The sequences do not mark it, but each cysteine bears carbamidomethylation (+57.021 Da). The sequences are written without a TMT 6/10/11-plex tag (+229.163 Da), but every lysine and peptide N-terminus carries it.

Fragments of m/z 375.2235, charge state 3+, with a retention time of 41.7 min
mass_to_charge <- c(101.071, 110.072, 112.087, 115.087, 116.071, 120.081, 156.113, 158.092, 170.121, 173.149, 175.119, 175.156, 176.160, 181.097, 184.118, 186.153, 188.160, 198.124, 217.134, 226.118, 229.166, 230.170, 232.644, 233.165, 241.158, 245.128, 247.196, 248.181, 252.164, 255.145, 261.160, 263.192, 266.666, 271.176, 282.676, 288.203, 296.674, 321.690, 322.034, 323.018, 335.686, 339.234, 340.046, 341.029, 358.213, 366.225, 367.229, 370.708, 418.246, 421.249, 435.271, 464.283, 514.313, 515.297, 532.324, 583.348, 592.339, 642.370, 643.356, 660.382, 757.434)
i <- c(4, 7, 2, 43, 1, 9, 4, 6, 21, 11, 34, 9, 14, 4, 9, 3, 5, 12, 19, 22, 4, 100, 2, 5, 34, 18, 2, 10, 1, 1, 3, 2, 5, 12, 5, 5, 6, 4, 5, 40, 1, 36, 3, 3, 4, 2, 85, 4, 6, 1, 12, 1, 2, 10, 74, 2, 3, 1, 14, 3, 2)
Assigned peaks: y(1) +R 175.119; y(2) +L 288.203; y(3) +F 435.271; y(4) +P 532.324; y(4)(2+) 266.666; y(5) +Q 660.382; y(6) +P 757.434; b(1) +H 367.229; b(1)(2+) 184.118; b(2) +P 464.283; b(2)(2+) 232.644; b(3) +Q 592.339; b(3)(2+) 296.674; y(1)-NH3 158.092; y(2)-NH3 271.176; y(3)-NH3 418.246; y(4)-H2O 514.313; y(4)-NH3 515.297; y(5)-NH3 643.356; y(6)-NH3(2+) 370.708; a(1) 339.234; internal-PQ-CO 198.124; internal-PF-CO 217.134; internal-PQ 226.118; internal-FL-CO 233.165; internal-PF 245.128; internal-FL 261.160; internal-PFL 358.213; imm. Q 101.071; imm. H 110.072; imm. R-NH3 112.087; imm. F 120.081; cleaved tag 230.170
Putative peptide: HPQPFLR, secure
Modifications: only the fixed ones | Calculated mass: 1122.6501 Da | Mass error: -1.3 ppm | Bonds covered: 6 of 6 | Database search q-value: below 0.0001 | Neutral mass: 1122.649 Da | Order not shown by the fragments: none

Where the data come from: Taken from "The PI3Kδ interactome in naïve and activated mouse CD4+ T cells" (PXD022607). The sample under study is from Mus musculus. Recorded for this sample: material: CD4+ T cell blasts; extract: streptavidin affinity purification; mixed: p110δ-AviTag vs control pull-down, unstimulated vs TCR-stimulated. The proteins underwent trypsin digestion. Which instrument and fragmentation? Q Exactive Plus and HCD.